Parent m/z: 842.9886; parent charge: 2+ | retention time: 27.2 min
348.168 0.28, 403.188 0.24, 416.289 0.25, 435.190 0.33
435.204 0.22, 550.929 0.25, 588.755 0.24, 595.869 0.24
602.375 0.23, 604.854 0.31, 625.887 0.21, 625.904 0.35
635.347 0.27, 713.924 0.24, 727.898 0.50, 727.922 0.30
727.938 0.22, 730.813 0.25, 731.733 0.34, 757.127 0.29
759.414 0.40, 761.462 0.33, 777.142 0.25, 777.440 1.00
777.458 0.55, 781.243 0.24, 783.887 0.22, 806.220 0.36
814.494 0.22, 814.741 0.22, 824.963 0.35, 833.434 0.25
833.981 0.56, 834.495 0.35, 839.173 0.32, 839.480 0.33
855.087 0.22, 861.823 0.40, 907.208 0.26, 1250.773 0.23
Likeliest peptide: YPSSPPVVNTVKGKVL, probability 0.90
PTMs: none
Calculated monoisotopic mass: 1683.9560 Da
Mass error: +4.0 ppm
Intensity explained: 29%
Bonds covered: 5 of 15
Taxon: Mus musculus
Measured neutral mass: 1683.963 Da
Residues whose order the peaks leave open: P2-S4, P5-K12, G13-K14
Annotated peaks:
  416.289 y4
  435.190 b4
  625.887 y12++
  635.347 b12++
  727.898 b14++
  761.462 y15++
  777.440 b15++
  833.981 precursor-H2O++
  1250.773 y12

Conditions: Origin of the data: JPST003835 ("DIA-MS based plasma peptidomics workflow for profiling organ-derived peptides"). Organism: Mus musculus. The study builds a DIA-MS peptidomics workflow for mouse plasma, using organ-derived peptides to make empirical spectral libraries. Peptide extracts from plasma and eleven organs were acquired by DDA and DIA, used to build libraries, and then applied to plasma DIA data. Sample conditions: material: liver; extract: endogenous peptide extract. A protease was not used on the sample before the peptides were measured. The spectra were recorded on timsTOF HT.